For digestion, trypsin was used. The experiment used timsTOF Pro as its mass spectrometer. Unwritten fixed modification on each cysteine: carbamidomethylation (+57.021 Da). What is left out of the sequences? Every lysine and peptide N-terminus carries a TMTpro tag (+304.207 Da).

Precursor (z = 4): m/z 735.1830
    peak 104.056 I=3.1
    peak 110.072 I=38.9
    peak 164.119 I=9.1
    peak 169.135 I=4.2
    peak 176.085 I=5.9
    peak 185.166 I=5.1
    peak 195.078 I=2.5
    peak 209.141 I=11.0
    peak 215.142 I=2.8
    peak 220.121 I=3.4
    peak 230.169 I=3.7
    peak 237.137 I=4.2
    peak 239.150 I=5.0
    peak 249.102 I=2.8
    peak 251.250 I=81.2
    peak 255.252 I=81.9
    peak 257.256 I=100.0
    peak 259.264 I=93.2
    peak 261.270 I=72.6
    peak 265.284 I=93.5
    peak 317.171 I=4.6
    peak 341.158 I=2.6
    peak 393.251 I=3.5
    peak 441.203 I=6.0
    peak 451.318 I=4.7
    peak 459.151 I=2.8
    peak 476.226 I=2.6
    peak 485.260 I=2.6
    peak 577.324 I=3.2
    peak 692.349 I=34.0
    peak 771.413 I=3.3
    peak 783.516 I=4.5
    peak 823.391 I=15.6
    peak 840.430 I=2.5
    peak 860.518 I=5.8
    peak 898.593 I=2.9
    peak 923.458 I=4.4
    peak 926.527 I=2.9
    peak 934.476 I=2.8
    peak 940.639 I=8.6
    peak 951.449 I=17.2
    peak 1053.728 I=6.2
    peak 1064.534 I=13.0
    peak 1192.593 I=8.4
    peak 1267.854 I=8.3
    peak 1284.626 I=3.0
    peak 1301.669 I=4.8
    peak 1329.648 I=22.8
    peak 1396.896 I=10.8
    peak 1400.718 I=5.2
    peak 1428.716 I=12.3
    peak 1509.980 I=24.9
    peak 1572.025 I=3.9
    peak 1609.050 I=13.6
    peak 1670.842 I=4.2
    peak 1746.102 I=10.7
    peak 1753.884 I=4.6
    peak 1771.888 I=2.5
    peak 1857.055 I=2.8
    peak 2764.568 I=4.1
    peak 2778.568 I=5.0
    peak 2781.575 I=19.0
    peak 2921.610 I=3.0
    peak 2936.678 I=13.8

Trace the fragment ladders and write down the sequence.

Precursor (4+) at m/z 735.1830: neutral mass 2936.703 Da.

y ladder from the C-terminus, baseline water + proton = 19.018:
y1 451.318: +432.300 = K(+304.21)
y3 940.639: +489.321 = perhaps G + K(+304.21) (order unknown)
y4 1053.728: +113.089 = L/I
y6 1267.854: +214.126 = perhaps L/I + T (order unknown)
y7 1396.896: +129.042 = E
y8 1509.980: +113.084 = L/I
y9 1609.050: +99.070 = V
y10 1746.102: +137.052 = H
Step from the final y ion to the whole peptide (MH+): 1191.61 = residues not identified by this step

b series | from N-terminus | start H+ (1.007):
b 577.324: +576.317 = residues not identified by this step
b 692.349: +115.025 = D
b 823.391: +131.042 = M
b 951.449: +128.058 = Q
b 1064.534: +113.085 = L/I
b 1192.593: +128.059 = Q
b 1329.648: +137.055 = H
b 1428.716: +99.068 = V
b 1670.842: +242.126 = perhaps E + L/I (order unknown)
b 1771.888: +101.046 = T

Between the cleavages of b 1771.888 and y 1053.728, by the precursor mass: 113.10 = L/I

Putting the steps together: [576.317]DMQLQHVLETLL[489.321]K. This is not a full sequence. L = Leu or Ile.

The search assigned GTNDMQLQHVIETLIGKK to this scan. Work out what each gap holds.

576.317: [TMTpro]-GTN, 576.319 by calculation
489.321: GK[TMTpro], 489.324 by calculation
Whole peptide: calculated 2936.694 Da, measured 2936.703.

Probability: 99%
Fragment assignments:
- y1, 451.318
- y3, 940.639
- y4, 1053.728
- y6, 1267.854
- y7, 1396.896
- y8, 1509.980
- y9, 1609.050
- y10, 1746.102
- b3, 577.324
- b4, 692.349
- b5, 823.391
- b6, 951.449
- b7, 1064.534
- b8, 1192.593
- b9, 1329.648
- b10, 1428.716
- b12, 1670.842
- b13, 1771.888
- b13-H2O, 1753.884
- b14-NH3^2+, 934.476
- a6, 923.458
- a10, 1400.718
- imm H, 110.072